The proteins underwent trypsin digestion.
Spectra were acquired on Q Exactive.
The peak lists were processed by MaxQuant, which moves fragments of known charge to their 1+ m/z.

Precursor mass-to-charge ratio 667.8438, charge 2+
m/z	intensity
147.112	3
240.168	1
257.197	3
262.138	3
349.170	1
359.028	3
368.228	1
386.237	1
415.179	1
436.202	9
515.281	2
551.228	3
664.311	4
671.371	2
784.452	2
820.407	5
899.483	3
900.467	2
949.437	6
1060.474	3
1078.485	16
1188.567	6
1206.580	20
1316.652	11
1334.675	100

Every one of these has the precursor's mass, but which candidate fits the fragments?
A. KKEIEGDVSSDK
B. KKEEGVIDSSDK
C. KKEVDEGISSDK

B fits best.

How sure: 0.99
Fragment matches: 1334.675 -> parent, 1206.580 -> y11, 1078.485 -> y10, 436.202 -> y4, 949.437 -> y9, 1188.567 -> b11, 820.407 -> y8, 664.311 -> y6, 551.228 -> y5, 899.483 -> b8, 257.197 -> b2, 147.112 -> y1, 262.138 -> y2, 1060.474 -> y10-H2O, 671.371 -> b6, 515.281 -> b4, 784.452 -> b7, 349.170 -> y3, 386.237 -> b3, 415.179 -> EEGV internal, 368.228 -> b3-H2O, 240.168 -> b2-NH3